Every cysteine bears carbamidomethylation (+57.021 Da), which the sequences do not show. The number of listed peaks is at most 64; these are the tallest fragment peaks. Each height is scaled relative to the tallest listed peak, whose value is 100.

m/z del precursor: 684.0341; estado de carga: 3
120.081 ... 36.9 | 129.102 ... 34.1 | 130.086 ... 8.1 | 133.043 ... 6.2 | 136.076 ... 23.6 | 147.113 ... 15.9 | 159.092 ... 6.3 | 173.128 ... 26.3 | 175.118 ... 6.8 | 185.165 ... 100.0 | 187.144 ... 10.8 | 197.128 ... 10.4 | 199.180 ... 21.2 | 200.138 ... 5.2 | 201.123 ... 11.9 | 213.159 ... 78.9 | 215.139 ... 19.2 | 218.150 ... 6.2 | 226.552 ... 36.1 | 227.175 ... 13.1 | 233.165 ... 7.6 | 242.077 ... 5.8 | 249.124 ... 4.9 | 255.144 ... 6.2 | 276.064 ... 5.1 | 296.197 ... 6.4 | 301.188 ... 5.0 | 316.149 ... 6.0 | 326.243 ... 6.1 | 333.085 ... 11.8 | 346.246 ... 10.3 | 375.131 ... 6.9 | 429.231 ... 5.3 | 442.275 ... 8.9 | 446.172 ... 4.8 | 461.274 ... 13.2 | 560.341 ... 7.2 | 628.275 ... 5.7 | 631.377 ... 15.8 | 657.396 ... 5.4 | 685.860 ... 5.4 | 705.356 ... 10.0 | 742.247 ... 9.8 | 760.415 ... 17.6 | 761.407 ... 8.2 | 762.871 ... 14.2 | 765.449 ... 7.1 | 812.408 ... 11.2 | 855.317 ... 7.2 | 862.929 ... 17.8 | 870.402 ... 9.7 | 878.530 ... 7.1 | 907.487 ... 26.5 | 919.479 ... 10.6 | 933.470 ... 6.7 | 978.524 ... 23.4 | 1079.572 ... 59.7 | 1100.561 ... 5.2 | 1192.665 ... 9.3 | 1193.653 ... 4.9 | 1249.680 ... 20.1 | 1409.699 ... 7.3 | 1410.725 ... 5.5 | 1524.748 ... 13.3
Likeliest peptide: VLLTVDCGITAFEAVDKAK [confident]
PTMs: only the fixed ones
Molecular formula: C91H152N22O29S
Theoretical neutral mass: 2049.0816 Da
Precursor error: -0.6 ppm
Intensity explained: 75%
Bonds covered: 17 of 18
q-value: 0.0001
Organism: Fervidobacterium pennivorans
Annotation:
a2 185.165
b2 213.159
y10 1079.572
imm F 120.081
y1-H2O 129.102
y8 907.487
y9 978.524
int. LL-CO 199.180
y12 1249.680
int. LT 215.139
y16++ 862.929
y7 760.415
y1 147.113
y6 631.377
y14++ 762.871
y14 1524.748
y4 461.274
int. LL 227.175
y2-NH3 201.123
int. DCG 333.085
y15++ 812.408
int. LT-CO 187.144
y17++ 919.479
int. LT-H2O 197.128
y3 346.246
y13++ 705.356
y11 1192.665
y1-NH3 130.086
y13 1409.699
y5 560.341
int. VDC 375.131
imm C(cam) 133.043
y2 218.150
b3 326.243
int. TVD 316.149
int. LTVD 429.231
y2-H2O 200.138
int. DC 276.064
int. DCGI 446.172

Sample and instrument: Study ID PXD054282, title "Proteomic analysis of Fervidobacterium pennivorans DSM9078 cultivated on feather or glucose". The sample analysed here came from Fervidobacterium pennivorans DSM 9078. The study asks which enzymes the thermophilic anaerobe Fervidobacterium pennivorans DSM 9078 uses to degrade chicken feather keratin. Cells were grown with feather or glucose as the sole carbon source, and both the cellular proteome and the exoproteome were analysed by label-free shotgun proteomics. Recorded for this sample: strain: DSM 9078; genome: CP003260. Digested with trypsin. Acquired on Orbitrap Exploris 480.